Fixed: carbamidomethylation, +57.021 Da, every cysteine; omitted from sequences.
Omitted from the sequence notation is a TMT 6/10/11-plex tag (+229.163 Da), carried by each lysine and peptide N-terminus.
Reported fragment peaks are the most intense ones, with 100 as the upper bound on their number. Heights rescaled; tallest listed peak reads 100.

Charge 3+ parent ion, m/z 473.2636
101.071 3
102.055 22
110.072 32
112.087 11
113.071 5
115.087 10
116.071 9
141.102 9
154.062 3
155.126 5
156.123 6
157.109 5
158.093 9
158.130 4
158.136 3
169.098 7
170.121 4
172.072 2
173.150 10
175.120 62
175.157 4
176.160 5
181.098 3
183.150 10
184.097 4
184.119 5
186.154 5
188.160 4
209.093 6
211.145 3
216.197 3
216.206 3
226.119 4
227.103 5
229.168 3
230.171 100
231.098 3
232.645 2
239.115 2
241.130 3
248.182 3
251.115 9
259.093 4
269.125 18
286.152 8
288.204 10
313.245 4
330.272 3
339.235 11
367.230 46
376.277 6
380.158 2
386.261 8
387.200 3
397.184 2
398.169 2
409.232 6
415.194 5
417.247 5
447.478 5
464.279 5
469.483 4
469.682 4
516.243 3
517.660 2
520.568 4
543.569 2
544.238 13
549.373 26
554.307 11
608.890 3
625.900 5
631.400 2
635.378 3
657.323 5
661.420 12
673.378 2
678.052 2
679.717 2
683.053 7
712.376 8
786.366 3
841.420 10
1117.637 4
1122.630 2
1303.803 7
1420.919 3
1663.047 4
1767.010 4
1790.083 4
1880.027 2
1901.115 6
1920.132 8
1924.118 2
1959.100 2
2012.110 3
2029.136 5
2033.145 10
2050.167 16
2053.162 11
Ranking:
#1 HPLEGTHELR	0.99
Chemical formula: C59[13C]4H101N18[15N]O18; Theoretical neutral mass: 1416.7677 Da; Mass error: +0.9 ppm; Bond coverage: 8 of 9; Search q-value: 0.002
Peak labels:
102.055,immonium E
110.072,immonium H
112.087,immonium R-NH3
157.109,y1-H2O
158.093,y1-NH3
175.120,y1
184.119,b1²⁺
230.171,cleaved tag
232.645,b2²⁺
288.204,y2
339.235,a1
367.230,b1
417.247,y3
464.279,b2
549.373,a3
554.307,y4
712.376,y6
841.420,y7

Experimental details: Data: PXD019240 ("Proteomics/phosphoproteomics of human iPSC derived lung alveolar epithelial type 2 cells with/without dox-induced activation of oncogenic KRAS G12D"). This one is from Homo sapiens. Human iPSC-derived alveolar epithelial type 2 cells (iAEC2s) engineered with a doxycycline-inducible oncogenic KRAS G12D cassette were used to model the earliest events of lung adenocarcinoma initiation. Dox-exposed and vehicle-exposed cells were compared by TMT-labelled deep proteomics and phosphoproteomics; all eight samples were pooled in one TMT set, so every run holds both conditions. Tryptic digestion, TMT 10-plex labelling of eight samples, pooling, basic reversed-phase HPLC into 12 fractions; each fraction analysed directly for proteome and after phosphopeptide enrichment; HCD on Q Exactive HF-X; MaxQuant/Andromeda peak lists. Recorded for this sample: strain: iPSC line with NKX2-1 GFP and SFTPC tdTomato reporters; material: iPSC-derived alveolar epithelial type 2 cells; genotype: doxycycline-inducible KRAS G12D in AAVS1; extract: whole proteome; tmt mix: doxycycline vs vehicle. Digestion of the proteins employed trypsin. The instrument was Q Exactive HF-X. Multiply charged fragments may be listed at their singly charged m/z, since the data were charge-deconvoluted.